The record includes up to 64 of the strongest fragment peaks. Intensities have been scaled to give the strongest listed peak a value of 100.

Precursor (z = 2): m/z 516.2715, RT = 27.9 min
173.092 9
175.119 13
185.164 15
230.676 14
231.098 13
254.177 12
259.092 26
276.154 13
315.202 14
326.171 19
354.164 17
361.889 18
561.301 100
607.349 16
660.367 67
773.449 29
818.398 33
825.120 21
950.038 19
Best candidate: EEIVSEVAR
Match probability: 0.99
Other candidates: -
Molecular formula: C43H74N12O17 | Monoisotopic mass: 1030.5295 Da | Precursor mass error: -1.0 ppm | Explained intensity: 56% | Neutral mass: 1030.528 Da | Residues whose order the peaks leave open: S5-A8
Labelled peaks: y1 at 175.119, a2 at 231.098, b2 at 259.092, b3-H2O at 354.164, y5 at 561.301, y6 at 660.367, y7 at 773.449

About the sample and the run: The sample was sourced from Arabidopsis thaliana. Cleavage enzyme: trypsin.